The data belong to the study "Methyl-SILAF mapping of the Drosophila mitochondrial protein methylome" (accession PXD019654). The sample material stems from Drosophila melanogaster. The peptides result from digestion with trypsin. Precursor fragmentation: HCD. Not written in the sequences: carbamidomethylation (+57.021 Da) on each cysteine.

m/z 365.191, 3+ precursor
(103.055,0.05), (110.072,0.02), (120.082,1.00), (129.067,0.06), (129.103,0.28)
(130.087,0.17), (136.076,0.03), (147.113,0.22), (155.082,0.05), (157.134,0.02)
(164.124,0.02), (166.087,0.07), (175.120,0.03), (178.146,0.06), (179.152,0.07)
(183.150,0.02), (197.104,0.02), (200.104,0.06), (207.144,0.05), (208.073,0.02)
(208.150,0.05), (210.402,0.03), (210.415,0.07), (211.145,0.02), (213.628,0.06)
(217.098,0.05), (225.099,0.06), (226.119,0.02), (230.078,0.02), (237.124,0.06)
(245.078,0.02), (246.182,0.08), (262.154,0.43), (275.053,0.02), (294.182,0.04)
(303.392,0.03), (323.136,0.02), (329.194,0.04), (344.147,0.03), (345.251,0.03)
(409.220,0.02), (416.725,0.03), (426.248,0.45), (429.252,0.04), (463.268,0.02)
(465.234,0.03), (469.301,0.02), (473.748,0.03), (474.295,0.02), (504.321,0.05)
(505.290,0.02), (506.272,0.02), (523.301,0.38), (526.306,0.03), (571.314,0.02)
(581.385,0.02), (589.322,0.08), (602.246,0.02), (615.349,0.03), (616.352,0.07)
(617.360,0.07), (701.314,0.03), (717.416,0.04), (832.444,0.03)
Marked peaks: 120.08 = immonium F; 129.10 = y1-H2O; 147.11 = y1; 130.09 = y1-NH3; 246.18 = y2; 589.32 = y5; 717.42 = y6; 465.23 = y8-NH3++; 344.15 = int DEV; 473.75 = y8++; 832.44 = y7; 345.25 = y3; 416.73 = y7++; 474.30 = y4; 571.31 = y5-H2O
Peptide call: FNDKDEVVK
P(correct): 99%
Mods: none
Matched intensity: 41%
Source protein: Dihydrolipoamide acetyltransferase component of pyruvate dehydrogenase complex (Dbct, Q9VXY3)
Taxon: Drosophila melanogaster
Neutral mass: 1092.551 Da
Stretches of unproven order: none